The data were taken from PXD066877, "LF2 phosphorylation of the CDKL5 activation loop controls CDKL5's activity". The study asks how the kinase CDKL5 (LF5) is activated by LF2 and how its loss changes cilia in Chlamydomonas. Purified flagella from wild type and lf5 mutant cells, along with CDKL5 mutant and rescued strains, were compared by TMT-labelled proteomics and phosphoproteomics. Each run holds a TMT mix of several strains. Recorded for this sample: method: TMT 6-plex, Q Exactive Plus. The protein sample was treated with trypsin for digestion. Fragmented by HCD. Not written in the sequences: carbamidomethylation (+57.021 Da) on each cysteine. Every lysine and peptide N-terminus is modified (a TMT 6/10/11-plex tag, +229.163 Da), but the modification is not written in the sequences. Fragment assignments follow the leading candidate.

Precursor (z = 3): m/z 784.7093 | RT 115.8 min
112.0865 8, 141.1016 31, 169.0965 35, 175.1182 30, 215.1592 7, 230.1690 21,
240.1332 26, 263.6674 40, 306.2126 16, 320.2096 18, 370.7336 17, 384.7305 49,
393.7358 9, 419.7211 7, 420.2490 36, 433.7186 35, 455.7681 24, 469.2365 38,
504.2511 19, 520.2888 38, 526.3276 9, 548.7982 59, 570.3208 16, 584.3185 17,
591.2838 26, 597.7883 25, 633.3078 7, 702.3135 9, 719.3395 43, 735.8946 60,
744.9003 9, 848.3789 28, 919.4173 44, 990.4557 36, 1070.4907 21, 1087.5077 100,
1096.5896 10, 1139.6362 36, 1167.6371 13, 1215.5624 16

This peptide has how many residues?
It contains 21 residues.

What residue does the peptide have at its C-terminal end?
It is arginine (R).

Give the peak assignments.
175.1182 is y(1); 504.2511 is y(5); 591.2838 is y(6); 719.3395 is y(7); 848.3789 is y(8); 919.4173 is y(9); 990.4557 is y(10); 1087.5077 is y(11); 1215.5624 is y(13); 433.7186 is b(5)²⁺; 469.2365 is b(6)²⁺; 597.7883 is b(9)²⁺; 633.3078 is b(10)²⁺; 702.3135 is y(7)-NH3; 1070.4907 is y(11)-NH3; 526.3276 is b(3)-H3PO4; 263.6674 is b(3)-H3PO4²⁺; 320.2096 is b(4)-H3PO4²⁺; 384.7305 is b(5)-H3PO4²⁺; 420.2490 is b(6)-H3PO4²⁺; 455.7681 is b(7)-H3PO4²⁺; 520.2888 is b(8)-H3PO4²⁺; 1096.5896 is b(9)-H3PO4; 548.7982 is b(9)-H3PO4²⁺; 1167.6371 is b(10)-H3PO4; 584.3185 is b(10)-H3PO4²⁺; 141.1016 is int. AP-CO; 169.0965 is int. AP; 240.1332 is int. APA; 112.0865 is imm R-NH3; 230.1690 is tag ion

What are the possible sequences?
RAS(ph)LEAAEGAPAAEQSGASNR
Confidence in the match: 99%